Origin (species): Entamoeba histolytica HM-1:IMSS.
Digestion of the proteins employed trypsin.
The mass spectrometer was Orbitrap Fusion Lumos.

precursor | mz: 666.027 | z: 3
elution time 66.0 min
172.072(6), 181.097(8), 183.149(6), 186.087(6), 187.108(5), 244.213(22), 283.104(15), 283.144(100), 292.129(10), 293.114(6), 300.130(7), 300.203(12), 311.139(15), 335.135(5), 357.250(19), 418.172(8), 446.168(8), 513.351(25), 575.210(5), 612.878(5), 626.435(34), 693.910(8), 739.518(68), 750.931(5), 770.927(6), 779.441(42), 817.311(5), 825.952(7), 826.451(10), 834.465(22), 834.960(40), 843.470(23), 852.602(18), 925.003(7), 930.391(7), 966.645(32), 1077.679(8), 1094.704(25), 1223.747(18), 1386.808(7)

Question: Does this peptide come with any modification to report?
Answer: No, there is none to report.

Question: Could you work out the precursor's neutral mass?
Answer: 1995.059 Da [(m/z − 1.00728) × 3].

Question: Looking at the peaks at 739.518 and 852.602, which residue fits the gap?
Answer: Gap: 113.084 | Match: leucine or isoleucine (L/I) | Residue mass: 113.084

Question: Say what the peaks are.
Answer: y3 +PLK 357.25, y4 +R 513.35, y5 +L 626.44, y6 +L 739.52, y7 +I 852.60, y8 +N 966.65, y9 +Q 1094.70, y10 +E 1223.75, y11 +Y 1386.81, y11++ 693.91, y12++ +N 750.93, y13++ +G 779.44, y14++ +Q 843.47, y15++ +Y 925.00, b2 +FY 311.14, y9-NH3 1077.68, y13-NH3++ 770.93, y14-H2O++ 834.47, y14-NH3++ 834.96, a2 283.14, int GN 172.07, int QG 186.09, int YQ 292.13, int YE 293.11, int QGN 300.13, int GNY 335.14

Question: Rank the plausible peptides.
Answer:
* FYQGNYEQNILLRPLK (0.99)

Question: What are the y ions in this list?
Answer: y3, y4, y5, y6, y7, y8, y9, y10, y11, y12, y13, y14 and y15.

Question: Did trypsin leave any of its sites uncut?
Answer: It has none.

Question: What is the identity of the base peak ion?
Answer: Assignment for m/z 283.144: a2, i.e. the first 2 residues (FY), charge 1+, minus CO.